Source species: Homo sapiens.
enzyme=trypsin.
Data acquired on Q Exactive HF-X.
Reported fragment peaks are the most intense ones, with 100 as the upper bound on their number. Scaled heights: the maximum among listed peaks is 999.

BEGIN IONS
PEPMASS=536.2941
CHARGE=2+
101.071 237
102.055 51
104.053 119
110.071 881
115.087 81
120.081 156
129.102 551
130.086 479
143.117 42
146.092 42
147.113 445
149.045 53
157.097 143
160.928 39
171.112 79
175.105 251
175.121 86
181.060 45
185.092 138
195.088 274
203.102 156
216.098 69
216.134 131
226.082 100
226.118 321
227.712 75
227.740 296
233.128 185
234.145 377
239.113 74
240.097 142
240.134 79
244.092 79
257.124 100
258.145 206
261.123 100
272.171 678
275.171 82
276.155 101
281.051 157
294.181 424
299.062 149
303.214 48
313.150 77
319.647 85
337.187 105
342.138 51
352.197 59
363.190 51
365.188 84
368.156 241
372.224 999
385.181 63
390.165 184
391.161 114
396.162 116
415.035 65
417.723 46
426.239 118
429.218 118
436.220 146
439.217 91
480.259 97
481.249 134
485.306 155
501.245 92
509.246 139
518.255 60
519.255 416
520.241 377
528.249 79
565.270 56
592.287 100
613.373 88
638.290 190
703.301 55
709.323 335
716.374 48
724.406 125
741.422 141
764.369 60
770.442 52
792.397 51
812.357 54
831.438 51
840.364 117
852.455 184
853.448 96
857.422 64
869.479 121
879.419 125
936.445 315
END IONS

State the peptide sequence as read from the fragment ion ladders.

The precursor has m/z 536.2941 and charge 2+, which gives a neutral mass of 1070.574 Da.

y fragments, read from the C-terminus, starting with one water and one proton (19.018):
y1 147.113: +128.095 = K
y2 275.171: +128.058 = Q
y3 372.224: +97.053 = P
y4 485.306: +113.082 = L/I
y5 613.373: +128.067 = Q
y6 741.422: +128.049 = Q
y7 869.479: +128.057 = Q
Last y ion to whole peptide (MH+): 202.10 = possibly T + T

These steps get as far as <202.10>QQQLPQK, leaving the gaps open. Each L may be isoleucine.

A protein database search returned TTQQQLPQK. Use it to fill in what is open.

Gap 202.10 -> TT (202.095)
The whole peptide comes to 1070.572 Da, against 1070.574 measured.

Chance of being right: 0.99
Peaks accounted for: immonium Q = 101.071, y1-H2O = 129.102, y1-NH3 = 130.086, y1 = 147.113, a2 = 175.105, b2-H2O = 185.092, b2 = 203.102, y2-NH3 = 258.145, y2 = 275.171, b3-H2O = 313.150, y3 = 372.224, QQQ internal = 385.181, y4 = 485.306, y5 = 613.373, y6-NH3 = 724.406, y6 = 741.422, y7-NH3 = 852.455, y7 = 869.479